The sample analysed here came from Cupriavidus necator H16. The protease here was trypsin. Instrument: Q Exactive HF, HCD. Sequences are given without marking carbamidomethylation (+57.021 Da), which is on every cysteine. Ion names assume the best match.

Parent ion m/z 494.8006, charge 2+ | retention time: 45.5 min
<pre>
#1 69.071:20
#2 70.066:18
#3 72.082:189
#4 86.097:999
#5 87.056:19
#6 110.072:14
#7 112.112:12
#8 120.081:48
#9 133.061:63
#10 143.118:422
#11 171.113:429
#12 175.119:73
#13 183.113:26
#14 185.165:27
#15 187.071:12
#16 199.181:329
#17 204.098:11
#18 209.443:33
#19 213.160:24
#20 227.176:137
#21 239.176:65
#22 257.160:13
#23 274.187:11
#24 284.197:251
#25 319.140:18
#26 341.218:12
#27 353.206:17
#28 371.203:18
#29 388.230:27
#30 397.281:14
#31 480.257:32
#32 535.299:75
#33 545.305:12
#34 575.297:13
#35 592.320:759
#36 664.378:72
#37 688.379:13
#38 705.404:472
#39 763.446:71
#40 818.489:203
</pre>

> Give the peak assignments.
V immonium	72.082
L/I immonium	86.097
N immonium	87.056
F immonium	120.081
a2	143.118
b2	171.113
y1	175.119
internal-VI-CO	185.165
internal-II-CO	199.181
internal-VI	213.160
internal-II	227.176
y2-NH3	257.160
y2	274.187
b3	284.197
internal-GFN	319.140
y6 2+	353.206
y3-NH3	371.203
y3	388.230
b4	397.281
y4	535.299
y5-NH3	575.297
y5	592.320
y6-NH3	688.379
y6	705.404
y7	818.489

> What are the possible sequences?
AVIIGFNVR
Certainty: secure
Could also be: none

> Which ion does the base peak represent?
The annotation at m/z 86.097 is L/I immonium, which stands for the immonium ion of leucine or isoleucine.

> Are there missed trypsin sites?
Missed cleavages: none.

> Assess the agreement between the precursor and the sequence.
Referenced to the computed m/z of 494.8006, the error is +0.1 ppm.

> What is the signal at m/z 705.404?
The signal at m/z 705.404 is annotated y6: the last 6 residues (IGFNVR), charge 1+.